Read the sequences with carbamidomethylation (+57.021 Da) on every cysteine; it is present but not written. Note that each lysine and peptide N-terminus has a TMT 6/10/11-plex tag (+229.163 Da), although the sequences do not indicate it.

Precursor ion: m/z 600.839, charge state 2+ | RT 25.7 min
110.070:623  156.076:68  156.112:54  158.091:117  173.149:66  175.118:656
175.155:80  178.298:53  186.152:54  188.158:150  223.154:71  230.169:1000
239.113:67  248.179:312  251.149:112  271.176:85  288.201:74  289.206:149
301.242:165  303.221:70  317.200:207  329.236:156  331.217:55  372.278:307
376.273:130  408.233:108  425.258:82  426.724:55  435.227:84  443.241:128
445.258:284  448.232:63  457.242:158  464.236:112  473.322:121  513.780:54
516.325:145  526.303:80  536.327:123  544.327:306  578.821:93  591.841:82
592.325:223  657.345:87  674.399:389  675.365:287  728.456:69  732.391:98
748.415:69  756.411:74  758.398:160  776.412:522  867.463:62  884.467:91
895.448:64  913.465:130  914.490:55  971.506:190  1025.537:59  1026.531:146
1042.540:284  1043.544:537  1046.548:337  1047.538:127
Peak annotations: 175.12 -> y(1)+ +R, 288.20 -> y(2)+ +L, 425.26 -> y(3)+ +H, 526.30 -> y(4)+ +T, 657.35 -> y(5)+ +M, 756.41 -> y(6)+ +V, 884.47 -> y(7)+ +Q, 317.20 -> b(1)+ +S, 445.26 -> b(2)+ +Q, 544.33 -> b(3)+ +V, 675.37 -> b(4)+ +M, 776.41 -> b(5)+ +T, 913.47 -> b(6)+ +H, 457.24 -> b(6)++, 513.78 -> b(7)++ +L, 158.09 -> y(1)-NH3+, 271.18 -> y(2)-NH3+, 408.23 -> y(3)-NH3+, 758.40 -> b(5)-H2O+, 895.45 -> b(6)-H2O+, 448.23 -> b(6)-H2O++, 289.21 -> a(1)+, 516.33 -> a(3)+, 748.42 -> a(5)+, 592.33 -> precursor-NH3++, 223.15 -> int(HL-CO), 239.11 -> int(TH), 251.15 -> int(HL), 110.07 -> immonium H, 230.17 -> tag ion
Assignment: SQVMTHLR - confident
Monoisotopic mass: 1199.6648 Da; Bonds covered: 7 of 7

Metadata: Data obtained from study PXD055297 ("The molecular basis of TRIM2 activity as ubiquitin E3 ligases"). Organisms in this study: Homo sapiens and Mus musculus. Conditions of this sample: method: TMT isobaric labelling, high pH reversed-phase fractionation, nanoLC-MS/MS DDA; fraction: fraction 11. The protease used was trypsin. For these spectra the fragmentation method was HCD.